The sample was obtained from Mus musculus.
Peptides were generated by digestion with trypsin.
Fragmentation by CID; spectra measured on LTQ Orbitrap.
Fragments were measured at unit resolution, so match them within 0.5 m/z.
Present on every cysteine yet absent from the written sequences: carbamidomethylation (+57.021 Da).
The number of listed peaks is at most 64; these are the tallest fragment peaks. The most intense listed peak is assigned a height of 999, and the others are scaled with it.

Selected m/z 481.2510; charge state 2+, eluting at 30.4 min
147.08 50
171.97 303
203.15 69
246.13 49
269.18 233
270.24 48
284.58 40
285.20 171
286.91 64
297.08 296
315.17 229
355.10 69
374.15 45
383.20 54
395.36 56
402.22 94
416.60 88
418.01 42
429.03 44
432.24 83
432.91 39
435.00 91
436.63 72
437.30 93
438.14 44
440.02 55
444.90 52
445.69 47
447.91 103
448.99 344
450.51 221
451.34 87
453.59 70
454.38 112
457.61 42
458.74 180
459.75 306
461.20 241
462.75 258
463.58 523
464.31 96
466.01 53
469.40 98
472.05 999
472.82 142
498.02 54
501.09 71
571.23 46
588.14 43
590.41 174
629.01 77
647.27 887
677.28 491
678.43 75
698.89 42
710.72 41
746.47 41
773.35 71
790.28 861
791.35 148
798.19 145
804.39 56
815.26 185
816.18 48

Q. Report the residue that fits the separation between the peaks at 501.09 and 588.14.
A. The interval measures 87.05 and matches serine (S), residue mass 87.03.

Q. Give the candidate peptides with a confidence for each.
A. {"[+43.0058]-QLSESQVK": "85%"}

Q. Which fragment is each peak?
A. 147.08 (y1) | 171.97 (b1) | 246.13 (y2) | 285.20 (b2) | 355.10 (b3-17) | 374.15 (y3) | 461.20 (y4) | 472.05 (precursor-18^2) | 501.09 (b4) | 571.23 (b5-17) | 588.14 (b5) | 590.41 (y5) | 677.28 (y6) | 678.43 (y6 M+1) | 773.35 (y7-17) | 790.28 (y7) | 791.35 (y7 M+1) | 798.19 (b7-17) | 815.26 (b7) | 816.18 (b7 M+1)

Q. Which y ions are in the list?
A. y1, y2, y3, y4, y5, y6 and y7.

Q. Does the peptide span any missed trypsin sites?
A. Missed sites: 0.

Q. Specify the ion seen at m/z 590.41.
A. The signal at m/z 590.41 corresponds to y5, namely the last 5 residues (ESQVK), charge 1+.

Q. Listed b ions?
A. b1, b2, b4, b5 and b7.